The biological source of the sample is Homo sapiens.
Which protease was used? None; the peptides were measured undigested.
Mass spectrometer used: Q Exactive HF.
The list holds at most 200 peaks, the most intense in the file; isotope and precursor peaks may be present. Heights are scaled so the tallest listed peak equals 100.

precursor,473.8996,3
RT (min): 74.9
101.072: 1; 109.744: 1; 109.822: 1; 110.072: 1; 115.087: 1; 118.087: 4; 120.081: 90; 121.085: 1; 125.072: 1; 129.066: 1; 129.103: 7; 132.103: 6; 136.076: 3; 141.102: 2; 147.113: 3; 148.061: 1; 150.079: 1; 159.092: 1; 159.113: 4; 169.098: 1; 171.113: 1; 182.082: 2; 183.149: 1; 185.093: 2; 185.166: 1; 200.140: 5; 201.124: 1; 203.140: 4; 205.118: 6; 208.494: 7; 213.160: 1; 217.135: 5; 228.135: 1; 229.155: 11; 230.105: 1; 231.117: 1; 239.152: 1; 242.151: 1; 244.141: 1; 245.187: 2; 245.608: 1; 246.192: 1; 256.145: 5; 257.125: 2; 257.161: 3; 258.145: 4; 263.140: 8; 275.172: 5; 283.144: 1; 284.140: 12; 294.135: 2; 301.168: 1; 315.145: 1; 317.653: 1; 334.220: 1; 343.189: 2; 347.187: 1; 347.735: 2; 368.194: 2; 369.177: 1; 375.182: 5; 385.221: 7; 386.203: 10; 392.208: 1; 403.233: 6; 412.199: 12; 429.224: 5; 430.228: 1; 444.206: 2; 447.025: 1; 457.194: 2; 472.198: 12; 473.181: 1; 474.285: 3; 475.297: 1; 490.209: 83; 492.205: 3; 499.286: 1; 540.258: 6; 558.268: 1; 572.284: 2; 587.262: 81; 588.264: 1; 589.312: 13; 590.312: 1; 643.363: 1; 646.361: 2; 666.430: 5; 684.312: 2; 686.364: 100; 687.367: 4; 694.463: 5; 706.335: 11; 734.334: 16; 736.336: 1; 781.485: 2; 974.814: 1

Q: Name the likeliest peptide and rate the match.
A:
1. RSMDPFPWQQK [99%]

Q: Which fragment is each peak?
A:
101.072 → immonium Q
120.081 → immonium F
121.085 → immonium F isotope
129.103 → y1-H2O
147.113 → y1
159.092 → immonium W
244.141 → b2
245.608 → b4++
256.145 → internal PW-CO
257.125 → internal QQ
257.161 → y2-H2O
258.145 → y2-NH3
275.172 → y2
284.140 → internal PW
294.135 → b5++
315.145 → internal WQ
347.187 → a3
375.182 → b3
385.221 → y3-H2O
386.203 → y3-NH3
403.233 → y3
412.199 → internal PWQ
472.198 → b4-H2O
490.209 → b4
540.258 → internal PWQQ
572.284 → y4-NH3
587.262 → b5
588.264 → b5 isotope
589.312 → y4
590.312 → y4 isotope
686.364 → y5
687.367 → y5 isotope
706.335 → a6
734.334 → b6

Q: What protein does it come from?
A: LIM domain kinase 2 (LIMK2, P53671), residues 418 to 428.

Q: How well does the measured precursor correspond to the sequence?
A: The theoretical value, m/z 473.8994, yields a relative error of +0.3 ppm.

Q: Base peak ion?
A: The ion y5 gives the peak at m/z 686.364; it corresponds to the last 5 residues (PWQQK), charge 1+.

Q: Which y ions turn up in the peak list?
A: y1, y2, y3, y4 and y5.